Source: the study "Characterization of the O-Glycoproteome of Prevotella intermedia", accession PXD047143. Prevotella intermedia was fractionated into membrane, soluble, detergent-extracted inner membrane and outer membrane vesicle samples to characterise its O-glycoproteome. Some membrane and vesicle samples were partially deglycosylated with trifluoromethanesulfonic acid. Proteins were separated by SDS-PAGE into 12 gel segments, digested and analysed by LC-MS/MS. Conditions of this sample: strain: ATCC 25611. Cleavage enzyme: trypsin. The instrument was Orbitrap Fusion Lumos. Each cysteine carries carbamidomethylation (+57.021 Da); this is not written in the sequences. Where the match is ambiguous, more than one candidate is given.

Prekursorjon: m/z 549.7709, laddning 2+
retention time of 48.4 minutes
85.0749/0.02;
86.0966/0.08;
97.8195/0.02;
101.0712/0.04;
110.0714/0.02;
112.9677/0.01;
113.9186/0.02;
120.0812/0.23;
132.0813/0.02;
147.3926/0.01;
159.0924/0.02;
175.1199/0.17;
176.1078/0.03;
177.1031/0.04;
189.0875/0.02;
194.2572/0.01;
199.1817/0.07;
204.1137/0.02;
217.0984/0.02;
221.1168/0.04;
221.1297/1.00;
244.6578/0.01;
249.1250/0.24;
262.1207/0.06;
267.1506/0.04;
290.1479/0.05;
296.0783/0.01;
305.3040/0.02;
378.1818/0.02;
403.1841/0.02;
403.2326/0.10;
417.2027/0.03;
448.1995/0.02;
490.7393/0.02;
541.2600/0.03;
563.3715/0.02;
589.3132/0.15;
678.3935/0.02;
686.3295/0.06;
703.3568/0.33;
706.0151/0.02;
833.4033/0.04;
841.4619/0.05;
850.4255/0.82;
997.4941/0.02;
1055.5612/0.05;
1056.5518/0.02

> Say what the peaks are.
mz,ion
175.1199,y1
290.1479,y2
403.2326,y3
589.3132,y4
703.3568,y5
850.4255,y6
997.4941,y7
249.1250,b2
686.3295,y5-NH3
833.4033,y6-NH3
417.2027,y6-NH3(2+)
490.7393,y7-NH3(2+)
378.1818,b3-H2O
221.1297,a2
541.2600,prec-NH3(2+)
262.1207,int(FN)
448.1995,int(FNW)
86.0966,L/I immonium
120.0812,F immonium
159.0924,W immonium

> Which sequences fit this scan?
TFFNWLDR
How sure: very high, 99%